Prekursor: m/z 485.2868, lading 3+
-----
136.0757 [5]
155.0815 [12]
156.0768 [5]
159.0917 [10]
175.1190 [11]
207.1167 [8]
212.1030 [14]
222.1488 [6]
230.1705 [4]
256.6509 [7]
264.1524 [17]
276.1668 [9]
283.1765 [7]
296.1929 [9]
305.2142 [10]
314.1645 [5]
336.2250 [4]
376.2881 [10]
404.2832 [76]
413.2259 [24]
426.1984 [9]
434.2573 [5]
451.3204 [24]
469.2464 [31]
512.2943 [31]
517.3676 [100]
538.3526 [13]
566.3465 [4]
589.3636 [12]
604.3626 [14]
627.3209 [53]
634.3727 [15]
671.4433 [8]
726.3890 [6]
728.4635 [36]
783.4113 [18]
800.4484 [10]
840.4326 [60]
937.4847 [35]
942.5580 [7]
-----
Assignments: y1 +R at 175.12, y2 +T at 276.17, y3 +H at 413.23, y3(2+) at 207.12, y4 +V at 512.29, y4(2+) at 256.65, y5 +D at 627.32, y5(2+) at 314.16, y6 +V at 726.39, y7 +G at 783.41, y8 +G at 840.43, y9 +P at 937.48, y9(2+) at 469.25, b1 +[TMTpro]-V at 404.28, b2 +L at 517.37, b4 +PG at 671.44, b5 +G at 728.46, b7 +VD at 942.56, a1 at 376.29, internal PG at 155.08, internal PGG at 212.10, internal PGGVD at 426.20, intact tag at 305.21
Candidates:
* [TMTpro]-VLPGGVDVHTR (prob. 99%)
Modified residues: a TMTpro tag on the N-terminus
Formula: C58[13C]7H109N17[15N]2O18
Precursor mass error: +0.8 ppm
Cleavages seen: 10 of 10
Neutral mass: 1452.839 Da
Cleavage: one end was not made by the enzyme
Order taken from the database: none

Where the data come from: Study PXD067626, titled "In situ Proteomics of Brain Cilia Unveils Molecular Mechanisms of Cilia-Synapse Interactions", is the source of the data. Sample organism: Mus musculus. Recorded for this sample: extract: streptavidin-enriched biotinylated proteins; fraction: fraction 6. The peptides come from proteins digested with trypsin. Fragmentation was done with HCD.